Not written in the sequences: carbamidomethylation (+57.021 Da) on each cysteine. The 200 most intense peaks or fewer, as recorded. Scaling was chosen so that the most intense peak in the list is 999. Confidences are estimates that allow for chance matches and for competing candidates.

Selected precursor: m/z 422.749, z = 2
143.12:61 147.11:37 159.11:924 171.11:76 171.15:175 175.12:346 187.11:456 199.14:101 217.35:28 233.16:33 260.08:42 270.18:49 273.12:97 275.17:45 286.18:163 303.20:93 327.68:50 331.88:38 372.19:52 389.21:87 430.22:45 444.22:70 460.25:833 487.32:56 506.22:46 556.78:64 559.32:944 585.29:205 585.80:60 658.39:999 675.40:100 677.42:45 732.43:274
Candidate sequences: {"SVVVAVDR": "98%"}
Modifications: none | Monoisotopic mass: 843.4814 Da | Cleavages seen: 5 of 7 | Measured neutral mass: 843.483 Da | Order not fixed by the main ion series: S1-V2, V6-D7
Ion assignments:
- internal-VA-CO, 143.12
- a2, 159.11
- internal-VA, 171.11
- internal-VV-CO, 171.15
- y1, 175.12
- b2, 187.11
- internal-VV, 199.14
- internal-VVA, 270.18
- y2-NH3, 273.12
- b3, 286.18
- y3-NH3, 372.19
- y3, 389.21
- y4, 460.25
- y5, 559.32
- y6, 658.39

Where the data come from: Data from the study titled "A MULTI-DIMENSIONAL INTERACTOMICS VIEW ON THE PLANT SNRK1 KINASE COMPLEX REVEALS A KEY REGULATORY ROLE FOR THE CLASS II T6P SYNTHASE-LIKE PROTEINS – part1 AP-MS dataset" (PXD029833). Sample from Arabidopsis thaliana. The study maps the protein interaction landscape of the plant SnRK1 kinase complex in Arabidopsis. This part holds affinity purification–mass spectrometry runs of GSrhino-tagged SnRK1 subunits and interactors, expressed in cell cultures or seedlings, with some experiments using DSP cross-linking or digitonin. Cleaved with trypsin.